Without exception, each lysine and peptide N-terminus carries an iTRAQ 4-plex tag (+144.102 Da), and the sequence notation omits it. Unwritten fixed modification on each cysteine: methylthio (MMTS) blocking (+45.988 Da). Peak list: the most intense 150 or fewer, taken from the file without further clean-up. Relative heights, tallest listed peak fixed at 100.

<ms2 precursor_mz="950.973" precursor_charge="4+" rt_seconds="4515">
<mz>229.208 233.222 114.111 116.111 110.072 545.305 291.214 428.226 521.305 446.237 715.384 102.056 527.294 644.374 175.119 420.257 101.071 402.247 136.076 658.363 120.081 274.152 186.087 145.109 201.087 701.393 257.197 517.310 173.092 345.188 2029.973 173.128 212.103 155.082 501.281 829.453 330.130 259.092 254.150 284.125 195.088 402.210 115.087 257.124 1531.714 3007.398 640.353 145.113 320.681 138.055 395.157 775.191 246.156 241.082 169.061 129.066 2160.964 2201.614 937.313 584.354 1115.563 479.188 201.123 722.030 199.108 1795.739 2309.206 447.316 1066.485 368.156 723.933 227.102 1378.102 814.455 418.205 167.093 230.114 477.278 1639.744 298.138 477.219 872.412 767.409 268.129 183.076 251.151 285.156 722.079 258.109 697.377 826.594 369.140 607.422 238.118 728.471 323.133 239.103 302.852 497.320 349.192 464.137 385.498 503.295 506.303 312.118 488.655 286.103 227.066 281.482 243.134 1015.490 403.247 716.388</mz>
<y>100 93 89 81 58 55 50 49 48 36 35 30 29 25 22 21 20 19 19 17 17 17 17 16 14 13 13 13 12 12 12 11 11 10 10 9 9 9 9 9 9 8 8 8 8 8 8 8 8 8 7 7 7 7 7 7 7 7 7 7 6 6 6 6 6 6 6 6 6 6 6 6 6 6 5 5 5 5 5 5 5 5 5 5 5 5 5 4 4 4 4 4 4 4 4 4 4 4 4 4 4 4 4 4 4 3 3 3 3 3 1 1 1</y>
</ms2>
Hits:
1. EATVVGQAEEATVDRAEEATVGQAEEATVGHTEK	high, 90%
Modifications: only the fixed ones; Monoisotopic mass: 3799.8592 Da; Share of listed intensity explained: 61%; Cleavages seen: 14 of 33; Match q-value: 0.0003; Source protein: A-kinase anchor protein 5 (Akap5, D3YVF0); Protein's organism: Mus musculus
What each peak is: reporter ion at 114.111 | reporter ion at 116.111 | Imm-H at 110.072 | b4 at 545.305 | y1 at 291.214 | b3-H2O at 428.226 | y3 at 521.305 | b3 at 446.237 | y5 at 715.384 | Imm-E at 102.056 | b4-H2O at 527.294 | b5 at 644.374 | y2 at 420.257 | Imm-Q at 101.071 | y2-H2O at 402.247 | y4 at 658.363 | b1 at 274.152 | internal-GQ at 186.087 | whole tag at 145.109 | internal-AE at 201.087 | b6 at 701.393 | a4 at 517.310 | internal-AT at 173.092 | b2 at 345.188 | b18 at 2029.973 | internal-TV-CO at 173.128 | internal-AT-H2O at 155.082 | b7 at 829.453 | internal-AEE at 330.130 | internal-EE at 259.092 | internal-GH at 195.088 | internal-GQA at 257.124 | y4-H2O at 640.353 | y4-H2O^2 at 320.681 | a1 at 246.156 | internal-EE-H2O at 241.082 | internal-TV at 201.123 | internal-HTE at 368.156 | y6 at 814.455 | internal-GH-CO at 167.093 | internal-AE-H2O at 183.076 | internal-VGQ at 285.156 | y5-H2O at 697.377 | y5-H2O^2 at 349.192 | y3-H2O at 503.295 | internal-AEE-H2O at 312.118 | b18^2 at 1015.490 | y2-H2O+i at 403.247 | y5+i at 716.388

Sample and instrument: Sample origin: Mus musculus. The sample: strain: 129S1 background; material: striatal synaptosomes; itraq channels: wild type and Igf2 enhancer knockout striatum pools. The protein sample was treated with trypsin for digestion. The instrument in this experiment was Q Exactive.